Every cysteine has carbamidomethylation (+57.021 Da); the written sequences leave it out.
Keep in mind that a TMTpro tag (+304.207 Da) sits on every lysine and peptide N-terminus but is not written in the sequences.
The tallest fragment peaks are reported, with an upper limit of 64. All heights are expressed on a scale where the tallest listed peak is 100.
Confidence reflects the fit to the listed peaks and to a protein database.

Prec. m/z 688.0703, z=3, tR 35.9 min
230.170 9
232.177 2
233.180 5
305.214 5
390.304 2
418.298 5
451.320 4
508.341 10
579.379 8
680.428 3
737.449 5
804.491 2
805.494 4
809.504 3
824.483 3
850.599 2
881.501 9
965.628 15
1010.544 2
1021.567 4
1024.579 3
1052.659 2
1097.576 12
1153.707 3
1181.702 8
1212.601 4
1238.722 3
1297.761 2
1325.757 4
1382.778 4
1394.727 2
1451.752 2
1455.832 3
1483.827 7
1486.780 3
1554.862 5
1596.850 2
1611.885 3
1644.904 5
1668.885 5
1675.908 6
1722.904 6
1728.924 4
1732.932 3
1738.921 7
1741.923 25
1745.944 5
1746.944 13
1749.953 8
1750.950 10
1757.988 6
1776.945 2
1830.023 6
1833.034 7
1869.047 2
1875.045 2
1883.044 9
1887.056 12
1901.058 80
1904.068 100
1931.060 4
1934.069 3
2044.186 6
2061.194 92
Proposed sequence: LKDSEGSGTAGK, probability 0.99
PTMs: only the fixed ones; Calculated mass: 2061.1888 Da; Share of listed intensity explained: 23%; Taxon: Rattus norvegicus; Precursor neutral mass: 2061.189 Da
Peak assignments:
* 305.21 = intact tag
* 390.30 = a1
* 418.30 = b1
* 451.32 = y1
* 508.34 = y2
* 579.38 = y3
* 680.43 = y4
* 737.45 = y5
* 824.48 = y6
* 850.60 = b2
* 881.50 = y7
* 965.63 = b3
* 1010.54 = y8
* 1052.66 = b4
* 1097.58 = y9
* 1153.71 = a5
* 1181.70 = b5
* 1212.60 = y10
* 1238.72 = b6
* 1297.76 = a7
* 1325.76 = b7
* 1382.78 = b8
* 1455.83 = a9
* 1483.83 = b9
* 1554.86 = b10
* 1611.89 = b11
* 1644.90 = y11

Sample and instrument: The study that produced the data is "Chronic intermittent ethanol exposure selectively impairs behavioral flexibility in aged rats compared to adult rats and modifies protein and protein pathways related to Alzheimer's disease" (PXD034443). Sample: Rattus norvegicus. Conditions of this sample: material: hippocampus; time: aged (70 weeks old at start); tmt mix: ethanol gavage and water gavage rats; fraction: 8. Proteolysis was carried out with trypsin. Spectrometer: Q Exactive HF.